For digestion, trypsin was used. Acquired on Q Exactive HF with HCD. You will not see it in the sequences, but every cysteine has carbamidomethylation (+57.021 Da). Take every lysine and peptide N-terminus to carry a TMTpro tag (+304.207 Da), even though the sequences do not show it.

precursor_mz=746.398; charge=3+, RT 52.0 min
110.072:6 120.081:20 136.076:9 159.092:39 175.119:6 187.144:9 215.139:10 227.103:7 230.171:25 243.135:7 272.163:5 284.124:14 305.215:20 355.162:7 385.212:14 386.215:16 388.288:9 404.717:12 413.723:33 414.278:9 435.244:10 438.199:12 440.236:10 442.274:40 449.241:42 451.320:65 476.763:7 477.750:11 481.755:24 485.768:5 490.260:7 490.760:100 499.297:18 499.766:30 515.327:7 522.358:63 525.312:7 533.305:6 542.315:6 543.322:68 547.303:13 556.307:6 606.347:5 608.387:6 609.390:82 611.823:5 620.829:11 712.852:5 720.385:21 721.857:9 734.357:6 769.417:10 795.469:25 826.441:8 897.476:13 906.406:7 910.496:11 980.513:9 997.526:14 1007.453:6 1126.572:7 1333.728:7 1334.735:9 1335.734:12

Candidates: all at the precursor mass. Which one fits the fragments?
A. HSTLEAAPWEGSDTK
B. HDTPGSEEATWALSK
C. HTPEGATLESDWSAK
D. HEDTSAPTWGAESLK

Final answer: C, HTPEGATLESDWSAK.

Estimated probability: 99%
Assigned peaks: imm(H) = 110.07 | imm(W) = 159.09 | int(TL-CO) = 187.14 | int(TL) = 215.14 | int(PE) = 227.10 | int(LE) = 243.14 | b(2) 2+ = 272.16 | int(PEG) = 284.12 | intact tag = 305.22 | int(PEGA) = 355.16 | b(4) 2+ = 385.21 | b(5)-H2O 2+ = 404.72 | b(5) 2+ = 413.72 | a(1) = 414.28 | b(6)-H2O 2+ = 440.24 | b(1) = 442.27 | b(6) 2+ = 449.24 | y(1) = 451.32 | y(6)-H2O 2+ = 490.26 | b(7)-H2O 2+ = 490.76 | b(7) 2+ = 499.77 | a(2) = 515.33 | y(2) = 522.36 | b(2)-H2O = 525.31 | b(2) = 543.32 | b(8)-H2O 2+ = 547.30 | b(8) 2+ = 556.31 | y(3) = 609.39 | b(9)-H2O 2+ = 611.82 | b(9) 2+ = 620.83 | b(11)-H2O 2+ = 712.85 | b(11) 2+ = 721.86 | b(4) = 769.42 | y(4) = 795.47 | b(5) = 826.44 | b(6) = 897.48 | y(5) = 910.50 | b(7)-H2O = 980.51 | y(6) = 997.53 | y(7) = 1126.57